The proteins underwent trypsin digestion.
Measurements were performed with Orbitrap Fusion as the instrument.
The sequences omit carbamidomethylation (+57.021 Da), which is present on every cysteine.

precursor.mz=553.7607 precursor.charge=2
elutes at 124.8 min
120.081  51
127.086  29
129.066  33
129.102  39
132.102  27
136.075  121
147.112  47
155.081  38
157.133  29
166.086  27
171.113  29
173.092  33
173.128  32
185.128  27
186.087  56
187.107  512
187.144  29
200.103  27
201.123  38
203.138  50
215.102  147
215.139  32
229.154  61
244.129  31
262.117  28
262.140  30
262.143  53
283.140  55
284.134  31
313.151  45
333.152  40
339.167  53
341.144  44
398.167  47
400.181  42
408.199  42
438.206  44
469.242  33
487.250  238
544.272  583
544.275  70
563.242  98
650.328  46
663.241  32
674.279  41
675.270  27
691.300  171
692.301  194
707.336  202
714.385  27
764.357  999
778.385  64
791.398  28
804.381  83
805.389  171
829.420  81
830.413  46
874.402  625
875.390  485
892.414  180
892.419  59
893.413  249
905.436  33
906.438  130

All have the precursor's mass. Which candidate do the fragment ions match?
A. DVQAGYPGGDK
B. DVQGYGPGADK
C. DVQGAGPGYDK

B: DVQGYGPGADK.

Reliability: near certain, 99%
Labelled peaks: [(127.086, "int. GP-CO"), (129.066, "int. GA"), (129.102, "y1-H2O"), (136.075, "imm(Y)"), (147.112, "y1"), (155.081, "int. GP"), (186.087, "int. QG"), (187.107, "a2"), (215.102, "b2"), (244.129, "y5++"), (262.140, "y2"), (283.140, "int. GPGA"), (341.144, "int. PGAD"), (400.181, "b4"), (469.242, "y5-H2O"), (487.250, "y5"), (544.272, "y6"), (563.242, "b5"), (707.336, "y7"), (764.357, "y8"), (874.402, "y9-H2O"), (875.390, "y9-NH3"), (892.414, "y9")]